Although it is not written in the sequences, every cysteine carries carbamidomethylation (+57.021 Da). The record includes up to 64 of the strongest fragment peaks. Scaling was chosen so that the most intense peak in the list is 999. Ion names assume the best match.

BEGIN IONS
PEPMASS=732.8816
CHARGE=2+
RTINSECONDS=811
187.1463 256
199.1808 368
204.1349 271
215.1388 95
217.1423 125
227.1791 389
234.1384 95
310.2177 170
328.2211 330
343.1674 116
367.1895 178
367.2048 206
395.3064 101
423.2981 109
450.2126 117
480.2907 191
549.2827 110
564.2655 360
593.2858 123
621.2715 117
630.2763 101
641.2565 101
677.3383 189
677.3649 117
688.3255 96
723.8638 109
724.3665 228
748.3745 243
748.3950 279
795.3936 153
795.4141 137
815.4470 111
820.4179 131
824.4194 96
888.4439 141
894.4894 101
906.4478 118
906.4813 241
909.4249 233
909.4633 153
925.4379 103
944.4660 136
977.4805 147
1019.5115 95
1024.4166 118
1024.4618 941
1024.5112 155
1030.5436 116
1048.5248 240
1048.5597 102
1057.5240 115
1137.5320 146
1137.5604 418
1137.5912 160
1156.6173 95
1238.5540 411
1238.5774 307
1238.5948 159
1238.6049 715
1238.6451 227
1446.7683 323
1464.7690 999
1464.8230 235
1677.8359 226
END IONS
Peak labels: 204.1349: y2 +GK | 367.2048: y3 +Y | 480.2907: y4 +L | 795.3936: y7 +ADE | 909.4249: y8 +N | 1024.4618: y9 +D | 1137.5320: y10 +I | 1238.5948: y11 +T | 227.1791: b2 +LL | 328.2211: b3 +T | 310.2177: b3-H2O | 423.2981: b4-H2O | 199.1808: a2 | 723.8638: p-H2O++ | 724.3665: p-NH3++ | 1464.7690: p
Ranked matches:
  LLTIDNADELYGK - very high
Calculated monoisotopic mass: 1463.7508 Da; Precursor error: -1.5 ppm; Intensity explained: 37%; Cleavages seen: 8 of 12; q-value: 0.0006; Measured neutral mass: 1463.749 Da; Order not fixed by the main ion series: A7-E9, G12-K13

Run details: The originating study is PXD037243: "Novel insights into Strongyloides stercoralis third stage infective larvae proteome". The biological source of the sample is Strongyloides stercoralis. Experimental condition: material: infective third-stage larvae (iL3); time: 3 days agar plate culture; extract: RapiGest SF in TEAB lysate, tryptic digest. Peptides were produced with trypsin as the protease. Acquired on TripleTOF 5600.